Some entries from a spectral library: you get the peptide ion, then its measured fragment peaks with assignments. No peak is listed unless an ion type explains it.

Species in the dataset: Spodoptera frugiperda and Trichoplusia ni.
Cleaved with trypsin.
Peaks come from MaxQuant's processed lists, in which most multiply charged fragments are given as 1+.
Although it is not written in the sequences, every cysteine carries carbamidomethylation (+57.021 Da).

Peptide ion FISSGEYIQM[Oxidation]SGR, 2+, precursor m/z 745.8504
120.081	84	immonium F
136.076	9	immonium Y
147.076	3	internal SS-CO
157.061	2	internal SS-H2O
158.092	2	y1-NH3
175.072	3	internal SS
175.119	10	y1
187.071	6	internal GE
201.123	8	internal IS
232.141	5	y2
233.165	100	a2
261.160	25	b2
274.103	3	internal SGE
319.171	10	y3
330.182	4	b3-H2O
348.195	4	b3
350.135	3	internal GEY
361.133	4	internal SSGE
402.210	4	y4-CH4SO
466.209	9	y4
530.269	11	y5-CH4SO
577.241	4	y5-NH3
594.266	15	y5
643.352	12	y6-CH4SO
707.350	12	y6
806.415	20	y7-CH4SO
870.411	14	y7
935.460	6	y8-CH4SO
992.479	18	y9-CH4SO
999.453	3	y8
1056.479	8	y9
1079.510	18	y10-CH4SO
1143.510	5	y10
1166.544	77	y11-CH4SO
1212.533	3	y11-H2O
1230.542	29	y11
1490.691	4	parent
Match probability: 0.99

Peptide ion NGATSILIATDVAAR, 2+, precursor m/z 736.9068
172.072	44	b2
173.129	100	internal SI-CO
175.119	28	y1
201.124	30	internal SI
226.082	16	b3-NH3
243.109	47	b3
317.193	9	y3
326.143	8	b4-H2O
327.129	8	b4-NH3
344.156	14	b4
413.177	10	b5-H2O
416.262	48	y4
526.263	9	b6-H2O
527.252	8	b6-NH3
531.291	9	y5
632.337	24	y6
703.374	67	y7
816.458	72	y8
929.542	98	y9
1042.629	23	y10
1129.659	34	y11
1230.707	33	y12
Match probability: 0.99